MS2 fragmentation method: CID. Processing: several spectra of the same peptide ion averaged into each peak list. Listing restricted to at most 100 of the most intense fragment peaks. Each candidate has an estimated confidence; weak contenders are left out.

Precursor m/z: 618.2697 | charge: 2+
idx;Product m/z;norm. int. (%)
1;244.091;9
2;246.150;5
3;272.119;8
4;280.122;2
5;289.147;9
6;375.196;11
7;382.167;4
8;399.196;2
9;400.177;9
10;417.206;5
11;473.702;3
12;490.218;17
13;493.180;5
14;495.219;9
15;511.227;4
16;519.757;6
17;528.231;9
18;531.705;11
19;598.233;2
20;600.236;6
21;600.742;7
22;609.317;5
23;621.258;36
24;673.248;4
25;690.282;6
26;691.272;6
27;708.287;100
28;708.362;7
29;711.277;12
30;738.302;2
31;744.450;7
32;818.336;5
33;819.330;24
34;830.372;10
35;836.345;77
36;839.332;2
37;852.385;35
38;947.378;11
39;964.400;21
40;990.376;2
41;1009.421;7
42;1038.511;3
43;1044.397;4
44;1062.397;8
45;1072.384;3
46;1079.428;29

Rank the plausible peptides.
GVDQQSMDEAR
P(correct): 99%

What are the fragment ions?
246.150 (y2 +AR), 375.196 (y3 +E), 490.218 (y4 +D), 621.258 (y5 +M), 708.287 (y6 +S), 836.345 (y7 +Q), 964.400 (y8 +Q), 1079.428 (y9 +D), 272.119 (b3 +GVD), 400.177 (b4 +Q), 528.231 (b5 +Q), 990.376 (b9), 690.282 (y6-H2O), 818.336 (y7-H2O), 947.378 (y8-NH3), 473.702 (y8-H2O++), 1062.397 (y9-NH3), 531.705 (y9-NH3++), 382.167 (b4-H2O), 598.233 (b6-NH3), 244.091 (int(DQ))

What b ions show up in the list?
b3, b4, b5 and b9.